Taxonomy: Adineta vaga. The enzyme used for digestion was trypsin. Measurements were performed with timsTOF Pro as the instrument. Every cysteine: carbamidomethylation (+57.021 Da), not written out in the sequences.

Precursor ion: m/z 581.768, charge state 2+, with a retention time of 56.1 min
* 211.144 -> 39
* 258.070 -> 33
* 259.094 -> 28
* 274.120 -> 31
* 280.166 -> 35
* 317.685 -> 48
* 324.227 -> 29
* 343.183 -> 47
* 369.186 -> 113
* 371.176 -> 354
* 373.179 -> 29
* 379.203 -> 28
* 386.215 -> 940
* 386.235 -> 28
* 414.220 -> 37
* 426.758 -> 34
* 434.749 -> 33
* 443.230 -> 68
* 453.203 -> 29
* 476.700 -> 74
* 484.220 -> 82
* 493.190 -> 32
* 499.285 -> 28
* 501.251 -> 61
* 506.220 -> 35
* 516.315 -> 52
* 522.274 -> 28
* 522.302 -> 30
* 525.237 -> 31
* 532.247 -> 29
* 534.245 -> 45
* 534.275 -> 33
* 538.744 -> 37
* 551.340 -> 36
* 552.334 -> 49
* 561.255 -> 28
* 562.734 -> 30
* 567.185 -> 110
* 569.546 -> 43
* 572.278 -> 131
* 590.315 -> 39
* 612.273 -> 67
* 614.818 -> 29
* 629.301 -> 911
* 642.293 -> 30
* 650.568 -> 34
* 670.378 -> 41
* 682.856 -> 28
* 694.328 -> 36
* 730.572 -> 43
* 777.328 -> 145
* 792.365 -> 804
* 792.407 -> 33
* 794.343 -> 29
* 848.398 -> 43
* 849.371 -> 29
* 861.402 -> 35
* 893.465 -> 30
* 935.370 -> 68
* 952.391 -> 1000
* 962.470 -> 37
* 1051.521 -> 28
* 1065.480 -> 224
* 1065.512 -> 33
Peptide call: PLCYGADPNR (firm)
PTMs: only the fixed ones
Molecular formula: C49H75N15O16S
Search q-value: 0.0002
Cleavage: one end was not made by the enzyme
Residues the ladder does not order: A6-D7, P8-R10
Fragment ions:
386.215,y3
572.278,y5
629.301,y6
792.365,y7
952.391,y8
476.700,y8^2
1065.480,y9
211.144,b2
371.176,b3
534.245,b4
777.328,b7
369.186,y3-NH3
484.220,y4-NH3
612.273,y6-NH3
935.370,y8-NH3
343.183,a3
274.120,internal-LC